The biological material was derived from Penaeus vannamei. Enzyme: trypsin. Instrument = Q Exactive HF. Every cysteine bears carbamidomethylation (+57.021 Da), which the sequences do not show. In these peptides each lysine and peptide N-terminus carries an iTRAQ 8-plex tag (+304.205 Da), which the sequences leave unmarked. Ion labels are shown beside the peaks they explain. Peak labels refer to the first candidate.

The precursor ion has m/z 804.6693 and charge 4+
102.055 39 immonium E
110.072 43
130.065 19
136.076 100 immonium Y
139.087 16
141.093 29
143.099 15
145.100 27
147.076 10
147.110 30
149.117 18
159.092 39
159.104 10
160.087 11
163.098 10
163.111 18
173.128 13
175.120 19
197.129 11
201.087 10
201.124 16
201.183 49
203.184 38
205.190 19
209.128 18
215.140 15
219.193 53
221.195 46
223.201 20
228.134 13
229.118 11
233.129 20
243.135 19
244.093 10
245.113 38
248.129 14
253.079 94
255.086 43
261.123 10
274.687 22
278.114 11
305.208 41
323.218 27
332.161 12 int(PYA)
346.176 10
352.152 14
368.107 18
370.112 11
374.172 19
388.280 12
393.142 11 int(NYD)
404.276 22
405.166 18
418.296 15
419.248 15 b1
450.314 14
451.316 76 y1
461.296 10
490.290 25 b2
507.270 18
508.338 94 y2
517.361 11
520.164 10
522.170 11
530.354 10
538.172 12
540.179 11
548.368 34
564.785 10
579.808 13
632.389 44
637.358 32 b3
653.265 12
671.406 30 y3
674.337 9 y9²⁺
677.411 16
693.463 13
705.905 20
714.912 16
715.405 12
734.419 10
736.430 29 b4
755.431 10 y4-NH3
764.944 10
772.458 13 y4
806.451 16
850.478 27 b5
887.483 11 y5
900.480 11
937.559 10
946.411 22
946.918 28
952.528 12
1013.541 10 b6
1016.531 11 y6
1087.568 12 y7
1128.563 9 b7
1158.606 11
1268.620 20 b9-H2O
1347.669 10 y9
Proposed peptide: NAFVNYDASLIEINPYAEDTYGK
Chance of being right: 99%
Formula: C132[13C]14H219N33[15N]2O46 | Calculated mass: 3214.6284 Da | Bonds covered: 15 of 22 | Protein: Succinate--CoA ligase [ADP-forming] subunit beta, mitochondrial (C7M84_000500, A0A3R7SY44) | Observed mass: 3214.648 Da | Stretches of unproven order: A8-N14, P15-Y16